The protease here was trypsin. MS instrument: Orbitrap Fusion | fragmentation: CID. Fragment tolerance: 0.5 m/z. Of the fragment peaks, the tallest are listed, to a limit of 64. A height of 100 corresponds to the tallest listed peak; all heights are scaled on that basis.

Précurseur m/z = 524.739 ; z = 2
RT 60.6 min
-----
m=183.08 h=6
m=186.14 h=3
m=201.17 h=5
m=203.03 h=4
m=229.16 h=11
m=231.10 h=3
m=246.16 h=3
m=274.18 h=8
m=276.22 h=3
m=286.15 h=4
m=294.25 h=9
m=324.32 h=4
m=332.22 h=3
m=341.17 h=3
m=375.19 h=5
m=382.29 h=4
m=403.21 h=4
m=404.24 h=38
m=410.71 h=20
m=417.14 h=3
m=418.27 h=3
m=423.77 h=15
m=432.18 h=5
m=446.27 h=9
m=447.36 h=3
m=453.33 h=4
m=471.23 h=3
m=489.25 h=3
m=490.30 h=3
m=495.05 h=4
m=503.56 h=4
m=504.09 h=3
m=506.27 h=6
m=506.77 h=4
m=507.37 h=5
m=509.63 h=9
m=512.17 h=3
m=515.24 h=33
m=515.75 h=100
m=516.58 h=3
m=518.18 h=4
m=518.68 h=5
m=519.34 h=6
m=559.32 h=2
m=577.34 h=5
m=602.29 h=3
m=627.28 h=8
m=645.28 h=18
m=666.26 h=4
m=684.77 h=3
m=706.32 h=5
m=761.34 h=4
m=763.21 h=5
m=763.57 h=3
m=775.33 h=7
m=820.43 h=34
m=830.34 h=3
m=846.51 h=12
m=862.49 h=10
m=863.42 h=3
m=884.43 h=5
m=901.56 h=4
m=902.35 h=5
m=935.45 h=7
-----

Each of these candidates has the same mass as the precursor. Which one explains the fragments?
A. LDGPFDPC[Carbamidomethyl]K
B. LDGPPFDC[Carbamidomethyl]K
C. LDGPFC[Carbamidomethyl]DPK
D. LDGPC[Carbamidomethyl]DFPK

The answer is A, LDGPFDPC[Carbamidomethyl]K. b and y ion matches: 12 for A, 10 for B, 10 for C and 10 for D.

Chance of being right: 0.99
Fragment matches:
201.17 → a2
229.16 → b2
286.15 → b3
404.24 → y3
410.71 → y7++
515.75 → precursor-H2O++
519.34 → y4
627.28 → b6-H2O
645.28 → b6
666.26 → y5
820.43 → y7
884.43 → b8-H2O
902.35 → b8
935.45 → y8